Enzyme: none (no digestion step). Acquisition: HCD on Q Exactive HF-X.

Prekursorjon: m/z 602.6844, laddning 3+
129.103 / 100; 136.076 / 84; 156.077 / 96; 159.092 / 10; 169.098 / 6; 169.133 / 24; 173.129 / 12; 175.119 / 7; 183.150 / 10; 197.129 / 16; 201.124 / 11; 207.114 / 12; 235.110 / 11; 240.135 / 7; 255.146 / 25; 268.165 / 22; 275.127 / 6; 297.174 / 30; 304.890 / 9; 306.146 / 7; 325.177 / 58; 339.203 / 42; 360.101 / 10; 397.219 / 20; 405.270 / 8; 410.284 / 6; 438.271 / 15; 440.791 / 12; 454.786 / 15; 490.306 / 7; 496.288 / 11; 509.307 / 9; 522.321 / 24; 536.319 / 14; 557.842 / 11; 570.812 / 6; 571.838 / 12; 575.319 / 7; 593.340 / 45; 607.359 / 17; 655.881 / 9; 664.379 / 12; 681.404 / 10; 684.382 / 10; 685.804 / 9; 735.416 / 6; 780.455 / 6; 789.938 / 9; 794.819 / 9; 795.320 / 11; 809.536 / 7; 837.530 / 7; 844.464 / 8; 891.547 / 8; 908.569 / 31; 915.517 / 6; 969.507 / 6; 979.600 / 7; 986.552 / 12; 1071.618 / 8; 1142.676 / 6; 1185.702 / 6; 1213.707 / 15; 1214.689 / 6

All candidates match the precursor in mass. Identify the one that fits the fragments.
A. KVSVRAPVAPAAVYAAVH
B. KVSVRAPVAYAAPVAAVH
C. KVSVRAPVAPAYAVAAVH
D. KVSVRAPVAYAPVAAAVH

The answer is KVSVRAPVAYAAPVAAVH, option B. Matched b and y ions stand at 8 for A, 19 for B, 10 for C and 14 for D.

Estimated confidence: 99%
Peak assignments:
- y1, 156.077
- y2, 255.146
- y4, 397.219
- y5, 496.288
- y6, 593.340
- y6^2, 297.174
- y7, 664.379
- y8, 735.416
- y10, 969.507
- y16^2, 789.938
- b8, 837.530
- b9, 908.569
- b9^2, 454.786
- b10^2, 536.319
- b11, 1142.676
- b11^2, 571.838
- b12, 1213.707
- b12^2, 607.359
- b13^2, 655.881
- b9-17, 891.547
- a8, 809.536
- AP internal, 169.098
- PV-28 internal, 169.133
- PV internal, 197.129
- AY-28 internal, 207.114
- AY internal, 235.110
- AAP internal, 240.135
- APV internal, 268.165
- AYA internal, 306.146
- APVA internal, 339.203
- PVAAV internal, 438.271
- imm Y, 136.076